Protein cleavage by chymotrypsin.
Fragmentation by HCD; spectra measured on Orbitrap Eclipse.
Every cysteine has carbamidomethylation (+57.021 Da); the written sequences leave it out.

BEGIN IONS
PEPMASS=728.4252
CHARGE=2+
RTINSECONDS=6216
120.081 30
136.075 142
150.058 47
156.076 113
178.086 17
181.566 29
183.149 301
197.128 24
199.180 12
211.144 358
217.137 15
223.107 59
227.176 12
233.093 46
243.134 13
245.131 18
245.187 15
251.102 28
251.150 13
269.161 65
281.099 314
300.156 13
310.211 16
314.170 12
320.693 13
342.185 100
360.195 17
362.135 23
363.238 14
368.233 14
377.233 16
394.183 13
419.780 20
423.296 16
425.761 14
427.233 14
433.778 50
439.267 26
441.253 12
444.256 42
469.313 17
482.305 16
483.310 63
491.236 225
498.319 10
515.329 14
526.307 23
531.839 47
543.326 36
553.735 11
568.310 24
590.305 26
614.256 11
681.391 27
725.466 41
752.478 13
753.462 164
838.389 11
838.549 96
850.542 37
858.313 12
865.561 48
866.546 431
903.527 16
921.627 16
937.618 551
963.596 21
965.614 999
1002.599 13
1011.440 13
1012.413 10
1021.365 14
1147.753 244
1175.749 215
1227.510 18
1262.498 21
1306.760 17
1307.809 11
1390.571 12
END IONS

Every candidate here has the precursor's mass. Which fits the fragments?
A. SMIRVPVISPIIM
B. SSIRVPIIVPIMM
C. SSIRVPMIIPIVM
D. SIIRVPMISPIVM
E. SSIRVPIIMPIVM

B
Matching the b and y ions to the spectrum gives 1 for A, 16 for B, 4 for C, 1 for D and 9 for E.

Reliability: very strong
Interpreted peaks: 150.058 is y1, 183.149 is internal PI-CO, 197.128 is internal VP, 199.180 is internal II-CO, 211.144 is internal PI, 217.137 is internal IM-CO, 227.176 is internal II, 245.131 is internal IM, 281.099 is y2, 310.211 is internal VPI, 320.693 is b6^2, 342.185 is internal PIM, 368.233 is b7-H2O^2, 377.233 is b7^2, 394.183 is y3, 423.296 is internal VPII, 427.233 is b4-NH3, 433.778 is b8^2, 441.253 is internal VPIM, 444.256 is b4, 483.310 is b9^2, 491.236 is y4, 515.329 is a5, 531.839 is b10^2, 543.326 is b5, 590.305 is y5, 725.466 is a7, 753.462 is b7, 838.549 is a8, 866.546 is b8, 937.618 is a9, 965.614 is b9, 1147.753 is a11, 1175.749 is b11